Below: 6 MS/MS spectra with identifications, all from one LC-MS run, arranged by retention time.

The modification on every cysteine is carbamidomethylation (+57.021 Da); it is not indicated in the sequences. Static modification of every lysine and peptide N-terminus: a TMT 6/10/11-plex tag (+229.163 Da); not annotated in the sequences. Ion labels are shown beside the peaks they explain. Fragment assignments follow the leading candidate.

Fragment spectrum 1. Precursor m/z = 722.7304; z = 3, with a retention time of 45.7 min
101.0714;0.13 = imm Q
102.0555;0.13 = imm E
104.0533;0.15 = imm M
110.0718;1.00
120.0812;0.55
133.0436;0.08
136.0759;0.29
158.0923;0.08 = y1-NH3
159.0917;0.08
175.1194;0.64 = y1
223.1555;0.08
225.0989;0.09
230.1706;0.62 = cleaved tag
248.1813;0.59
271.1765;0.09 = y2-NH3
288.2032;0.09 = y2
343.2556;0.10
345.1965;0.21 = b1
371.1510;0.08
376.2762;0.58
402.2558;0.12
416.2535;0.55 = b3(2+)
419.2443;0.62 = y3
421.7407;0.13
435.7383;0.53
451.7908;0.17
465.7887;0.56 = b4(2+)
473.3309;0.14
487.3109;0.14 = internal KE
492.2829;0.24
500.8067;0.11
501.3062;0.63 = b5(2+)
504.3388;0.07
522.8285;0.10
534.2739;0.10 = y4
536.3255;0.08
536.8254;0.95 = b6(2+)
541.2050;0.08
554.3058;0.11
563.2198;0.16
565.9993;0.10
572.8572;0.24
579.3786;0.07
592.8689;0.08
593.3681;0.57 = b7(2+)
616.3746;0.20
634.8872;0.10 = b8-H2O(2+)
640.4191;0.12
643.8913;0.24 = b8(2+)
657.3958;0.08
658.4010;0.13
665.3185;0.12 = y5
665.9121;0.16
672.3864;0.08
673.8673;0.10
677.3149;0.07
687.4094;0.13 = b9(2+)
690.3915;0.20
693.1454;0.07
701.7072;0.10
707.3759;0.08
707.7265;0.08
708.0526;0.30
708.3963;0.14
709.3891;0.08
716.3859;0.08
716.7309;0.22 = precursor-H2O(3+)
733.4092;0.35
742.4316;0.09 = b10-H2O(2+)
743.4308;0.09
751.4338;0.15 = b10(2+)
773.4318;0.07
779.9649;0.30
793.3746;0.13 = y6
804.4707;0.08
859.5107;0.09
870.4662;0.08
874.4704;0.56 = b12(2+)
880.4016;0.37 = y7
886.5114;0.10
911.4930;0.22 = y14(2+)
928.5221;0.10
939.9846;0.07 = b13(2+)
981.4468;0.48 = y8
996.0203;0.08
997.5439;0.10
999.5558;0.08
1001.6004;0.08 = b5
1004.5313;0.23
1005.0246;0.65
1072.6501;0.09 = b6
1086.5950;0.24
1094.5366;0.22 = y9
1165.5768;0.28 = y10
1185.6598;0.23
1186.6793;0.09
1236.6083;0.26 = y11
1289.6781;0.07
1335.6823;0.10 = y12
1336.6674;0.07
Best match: DKEVAALTSQMDMLR
Reliability: confident, 99%
Source protein: CAP-Gly domain-containing linker protein 2 (Clip2, O55156) | Residues whose order the peaks leave open: K2-E3

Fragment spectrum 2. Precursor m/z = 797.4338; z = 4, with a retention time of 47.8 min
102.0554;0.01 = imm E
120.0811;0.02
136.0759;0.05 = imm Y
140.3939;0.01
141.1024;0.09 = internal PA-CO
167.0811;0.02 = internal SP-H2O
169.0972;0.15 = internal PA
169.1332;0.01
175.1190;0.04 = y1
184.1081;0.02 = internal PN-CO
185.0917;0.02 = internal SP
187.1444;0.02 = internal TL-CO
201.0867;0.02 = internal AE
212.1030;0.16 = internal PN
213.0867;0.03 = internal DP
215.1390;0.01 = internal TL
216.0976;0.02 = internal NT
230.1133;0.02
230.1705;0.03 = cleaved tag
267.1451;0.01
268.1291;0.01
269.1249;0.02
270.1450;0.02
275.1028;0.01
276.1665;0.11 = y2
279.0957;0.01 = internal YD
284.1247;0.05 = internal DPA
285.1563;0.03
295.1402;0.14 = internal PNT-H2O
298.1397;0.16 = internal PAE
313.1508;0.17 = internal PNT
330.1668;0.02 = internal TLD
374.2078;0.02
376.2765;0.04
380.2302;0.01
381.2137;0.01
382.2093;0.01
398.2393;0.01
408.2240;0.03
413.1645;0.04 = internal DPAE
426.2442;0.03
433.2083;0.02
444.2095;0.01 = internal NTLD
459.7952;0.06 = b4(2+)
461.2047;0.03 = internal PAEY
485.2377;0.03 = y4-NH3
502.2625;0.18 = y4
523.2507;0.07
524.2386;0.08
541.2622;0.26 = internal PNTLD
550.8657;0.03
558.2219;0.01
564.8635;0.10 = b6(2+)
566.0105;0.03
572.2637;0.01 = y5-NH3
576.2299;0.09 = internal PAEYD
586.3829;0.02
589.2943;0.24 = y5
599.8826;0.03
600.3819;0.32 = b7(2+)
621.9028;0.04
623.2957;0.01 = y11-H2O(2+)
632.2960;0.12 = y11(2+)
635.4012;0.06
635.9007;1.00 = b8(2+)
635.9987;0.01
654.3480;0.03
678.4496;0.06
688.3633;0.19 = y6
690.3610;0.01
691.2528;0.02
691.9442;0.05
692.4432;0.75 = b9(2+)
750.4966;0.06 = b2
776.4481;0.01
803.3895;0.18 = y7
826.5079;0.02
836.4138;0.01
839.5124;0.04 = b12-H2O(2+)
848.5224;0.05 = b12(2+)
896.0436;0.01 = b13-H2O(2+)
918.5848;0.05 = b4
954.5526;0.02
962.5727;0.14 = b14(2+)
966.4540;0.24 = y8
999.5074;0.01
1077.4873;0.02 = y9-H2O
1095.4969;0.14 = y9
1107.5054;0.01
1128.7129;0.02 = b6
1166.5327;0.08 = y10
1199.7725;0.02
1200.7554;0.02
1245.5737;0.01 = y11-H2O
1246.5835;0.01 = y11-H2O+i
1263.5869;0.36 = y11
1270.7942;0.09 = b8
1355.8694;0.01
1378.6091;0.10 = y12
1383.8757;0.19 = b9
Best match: YKPAPLAALPNTLDPAEYDVSPETR
Reliability: confident, 99%
Residues whose order the peaks leave open: Y1-K2, P3-A4, P5-L6, P10-T12, P22-E23

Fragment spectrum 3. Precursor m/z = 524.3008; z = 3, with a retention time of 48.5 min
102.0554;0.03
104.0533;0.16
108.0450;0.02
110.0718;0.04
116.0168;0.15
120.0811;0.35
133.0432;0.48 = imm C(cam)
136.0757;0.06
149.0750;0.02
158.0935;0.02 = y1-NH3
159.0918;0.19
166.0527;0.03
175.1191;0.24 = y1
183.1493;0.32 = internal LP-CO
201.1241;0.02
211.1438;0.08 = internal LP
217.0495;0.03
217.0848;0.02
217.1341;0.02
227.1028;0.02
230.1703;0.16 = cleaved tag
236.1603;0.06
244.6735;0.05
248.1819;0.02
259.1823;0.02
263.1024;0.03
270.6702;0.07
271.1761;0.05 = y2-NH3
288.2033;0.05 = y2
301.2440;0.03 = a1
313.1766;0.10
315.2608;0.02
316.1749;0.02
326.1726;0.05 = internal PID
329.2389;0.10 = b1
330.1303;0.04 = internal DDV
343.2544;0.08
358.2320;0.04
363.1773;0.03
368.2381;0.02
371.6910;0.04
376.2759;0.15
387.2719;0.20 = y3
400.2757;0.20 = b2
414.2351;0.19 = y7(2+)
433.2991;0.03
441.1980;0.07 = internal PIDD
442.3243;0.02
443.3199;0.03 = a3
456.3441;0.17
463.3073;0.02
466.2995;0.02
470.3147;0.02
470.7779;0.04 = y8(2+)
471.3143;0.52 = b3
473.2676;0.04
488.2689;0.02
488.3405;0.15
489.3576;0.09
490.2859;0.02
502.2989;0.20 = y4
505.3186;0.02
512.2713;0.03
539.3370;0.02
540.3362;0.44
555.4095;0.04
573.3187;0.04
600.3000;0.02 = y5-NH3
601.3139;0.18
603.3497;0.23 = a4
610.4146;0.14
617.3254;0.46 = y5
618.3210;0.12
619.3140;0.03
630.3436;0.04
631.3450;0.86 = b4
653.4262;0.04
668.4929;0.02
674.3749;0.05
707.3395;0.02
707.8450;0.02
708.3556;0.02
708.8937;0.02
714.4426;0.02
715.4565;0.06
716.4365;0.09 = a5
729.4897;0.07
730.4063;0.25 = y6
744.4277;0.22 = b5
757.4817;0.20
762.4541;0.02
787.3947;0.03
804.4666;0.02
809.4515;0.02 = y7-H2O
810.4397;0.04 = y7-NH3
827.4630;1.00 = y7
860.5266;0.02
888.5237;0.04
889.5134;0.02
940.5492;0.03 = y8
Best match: VAACLPIDDVLR
Reliability: confident, 99%
Source protein: Protein cereblon (Crbn, Q56AP7) | Residues whose order the peaks leave open: none

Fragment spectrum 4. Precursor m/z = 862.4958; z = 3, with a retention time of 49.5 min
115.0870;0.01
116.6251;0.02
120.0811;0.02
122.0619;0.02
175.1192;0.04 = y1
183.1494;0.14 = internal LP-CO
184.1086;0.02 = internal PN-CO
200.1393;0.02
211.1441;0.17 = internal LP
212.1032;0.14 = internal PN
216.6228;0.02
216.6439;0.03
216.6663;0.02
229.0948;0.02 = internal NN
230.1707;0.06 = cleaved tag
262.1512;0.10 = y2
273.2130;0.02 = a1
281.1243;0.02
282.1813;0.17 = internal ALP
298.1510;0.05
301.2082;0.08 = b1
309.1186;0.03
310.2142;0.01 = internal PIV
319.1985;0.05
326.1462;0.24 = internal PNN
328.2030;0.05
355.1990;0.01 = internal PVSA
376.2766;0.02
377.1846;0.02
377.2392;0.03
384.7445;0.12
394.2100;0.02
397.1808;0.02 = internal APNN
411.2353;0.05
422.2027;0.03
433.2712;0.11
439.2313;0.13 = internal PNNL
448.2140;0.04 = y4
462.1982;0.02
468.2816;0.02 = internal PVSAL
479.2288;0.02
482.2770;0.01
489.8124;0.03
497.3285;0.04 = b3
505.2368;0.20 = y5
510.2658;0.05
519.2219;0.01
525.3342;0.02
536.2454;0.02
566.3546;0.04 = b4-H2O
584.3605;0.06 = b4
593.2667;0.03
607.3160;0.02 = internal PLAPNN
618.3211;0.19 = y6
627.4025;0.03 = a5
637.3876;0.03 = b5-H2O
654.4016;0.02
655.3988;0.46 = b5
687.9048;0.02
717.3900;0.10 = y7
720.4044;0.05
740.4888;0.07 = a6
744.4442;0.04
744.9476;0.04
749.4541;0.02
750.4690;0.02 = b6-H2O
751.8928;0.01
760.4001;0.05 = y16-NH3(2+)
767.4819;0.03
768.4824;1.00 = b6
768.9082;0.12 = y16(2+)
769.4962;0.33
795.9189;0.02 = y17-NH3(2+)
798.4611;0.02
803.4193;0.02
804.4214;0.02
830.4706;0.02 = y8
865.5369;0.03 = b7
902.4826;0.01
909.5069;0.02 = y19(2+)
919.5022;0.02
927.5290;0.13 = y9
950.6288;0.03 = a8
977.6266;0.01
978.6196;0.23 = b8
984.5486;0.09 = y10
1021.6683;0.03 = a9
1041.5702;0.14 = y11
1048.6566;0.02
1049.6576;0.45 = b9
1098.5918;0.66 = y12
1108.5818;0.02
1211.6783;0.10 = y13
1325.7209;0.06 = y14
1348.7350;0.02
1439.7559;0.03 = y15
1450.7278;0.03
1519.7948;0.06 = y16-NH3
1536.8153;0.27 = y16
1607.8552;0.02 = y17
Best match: APVSALPLAPNNLGGGPIVLGGESR
Reliability: confident, 99%
Source protein: Syntaxin-5 (Stx5, Q08851) | Residues whose order the peaks leave open: P2-V3, G22-E23

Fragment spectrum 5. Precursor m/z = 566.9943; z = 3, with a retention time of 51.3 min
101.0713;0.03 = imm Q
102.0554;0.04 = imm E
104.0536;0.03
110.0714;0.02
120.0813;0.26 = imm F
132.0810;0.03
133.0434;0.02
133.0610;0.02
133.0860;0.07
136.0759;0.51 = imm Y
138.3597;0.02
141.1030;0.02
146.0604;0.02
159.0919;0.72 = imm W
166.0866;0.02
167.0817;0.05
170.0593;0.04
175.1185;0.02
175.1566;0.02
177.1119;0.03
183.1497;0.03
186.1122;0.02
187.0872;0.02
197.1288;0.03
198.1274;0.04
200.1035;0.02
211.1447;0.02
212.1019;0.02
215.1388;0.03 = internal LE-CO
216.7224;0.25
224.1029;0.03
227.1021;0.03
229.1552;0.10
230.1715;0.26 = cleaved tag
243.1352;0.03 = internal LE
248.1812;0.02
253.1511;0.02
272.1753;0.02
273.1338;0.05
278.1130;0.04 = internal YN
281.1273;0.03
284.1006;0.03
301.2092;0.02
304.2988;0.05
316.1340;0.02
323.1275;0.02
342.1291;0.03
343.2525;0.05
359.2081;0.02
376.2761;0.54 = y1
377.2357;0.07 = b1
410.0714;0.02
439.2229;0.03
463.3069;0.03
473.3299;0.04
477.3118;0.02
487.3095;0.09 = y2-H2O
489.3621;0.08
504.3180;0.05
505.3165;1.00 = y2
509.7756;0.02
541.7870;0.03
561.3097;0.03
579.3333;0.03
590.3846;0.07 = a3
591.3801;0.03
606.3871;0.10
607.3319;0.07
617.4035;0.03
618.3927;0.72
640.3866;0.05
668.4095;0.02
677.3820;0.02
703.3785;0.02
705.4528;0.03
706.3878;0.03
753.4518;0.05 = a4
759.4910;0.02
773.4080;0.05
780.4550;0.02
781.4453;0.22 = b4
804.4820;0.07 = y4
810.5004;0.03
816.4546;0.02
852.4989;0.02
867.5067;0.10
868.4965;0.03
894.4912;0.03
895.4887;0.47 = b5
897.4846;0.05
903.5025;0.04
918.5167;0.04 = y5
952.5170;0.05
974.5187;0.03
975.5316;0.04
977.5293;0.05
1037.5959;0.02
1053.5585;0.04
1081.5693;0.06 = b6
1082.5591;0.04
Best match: FQLYNWLEK
Reliability: confident, 99%
Source protein: Dmx-like 2 (Dmxl2, F1M3W5) | Residues whose order the peaks leave open: Q2-Y4

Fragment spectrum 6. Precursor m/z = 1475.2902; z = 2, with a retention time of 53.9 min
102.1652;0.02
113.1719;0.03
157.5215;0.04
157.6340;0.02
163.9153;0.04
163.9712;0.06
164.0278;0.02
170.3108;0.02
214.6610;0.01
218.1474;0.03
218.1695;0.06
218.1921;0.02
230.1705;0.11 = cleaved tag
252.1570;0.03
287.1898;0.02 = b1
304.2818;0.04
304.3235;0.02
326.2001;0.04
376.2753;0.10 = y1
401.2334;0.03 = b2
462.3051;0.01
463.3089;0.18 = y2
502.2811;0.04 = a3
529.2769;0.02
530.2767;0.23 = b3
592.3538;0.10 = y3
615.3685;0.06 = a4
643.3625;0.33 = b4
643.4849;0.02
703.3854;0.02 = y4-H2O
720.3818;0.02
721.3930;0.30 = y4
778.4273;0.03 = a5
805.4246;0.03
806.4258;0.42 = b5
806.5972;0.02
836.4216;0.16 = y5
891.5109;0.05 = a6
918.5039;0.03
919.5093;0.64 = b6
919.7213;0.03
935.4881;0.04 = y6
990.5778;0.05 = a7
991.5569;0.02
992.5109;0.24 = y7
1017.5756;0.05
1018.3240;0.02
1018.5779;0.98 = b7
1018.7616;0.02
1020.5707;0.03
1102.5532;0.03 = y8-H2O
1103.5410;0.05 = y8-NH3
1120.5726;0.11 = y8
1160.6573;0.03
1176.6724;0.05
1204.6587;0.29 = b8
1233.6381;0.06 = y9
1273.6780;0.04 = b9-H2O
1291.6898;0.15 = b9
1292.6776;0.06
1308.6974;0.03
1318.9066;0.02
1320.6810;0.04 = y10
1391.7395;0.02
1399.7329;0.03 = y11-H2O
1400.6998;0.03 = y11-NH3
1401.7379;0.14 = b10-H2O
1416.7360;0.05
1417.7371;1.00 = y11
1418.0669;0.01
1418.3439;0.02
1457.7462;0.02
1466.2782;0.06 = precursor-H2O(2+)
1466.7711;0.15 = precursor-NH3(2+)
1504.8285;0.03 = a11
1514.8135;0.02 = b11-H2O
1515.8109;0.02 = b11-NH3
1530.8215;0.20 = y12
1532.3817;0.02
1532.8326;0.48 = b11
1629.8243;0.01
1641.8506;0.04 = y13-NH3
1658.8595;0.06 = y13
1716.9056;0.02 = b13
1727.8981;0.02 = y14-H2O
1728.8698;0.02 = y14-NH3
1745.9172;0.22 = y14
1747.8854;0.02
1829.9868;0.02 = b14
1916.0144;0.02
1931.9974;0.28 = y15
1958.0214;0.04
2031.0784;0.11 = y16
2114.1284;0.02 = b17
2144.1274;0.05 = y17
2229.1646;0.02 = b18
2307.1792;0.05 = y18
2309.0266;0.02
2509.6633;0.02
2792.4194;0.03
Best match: GNEIYLVWSQLPSLQGVDEESK
Reliability: confident, 99%
Source protein: Prolactin (Prl, P01237) | Residues whose order the peaks leave open: none

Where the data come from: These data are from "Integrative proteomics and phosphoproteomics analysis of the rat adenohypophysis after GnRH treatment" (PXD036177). Organism of origin: Rattus norvegicus. The sample: material: adenohypophysis; multiplexed conditions: negative control and GnRH (gonadorelin) treated. The digestion used trypsin. Precursors were fragmented using HCD; instrument: Q Exactive HF.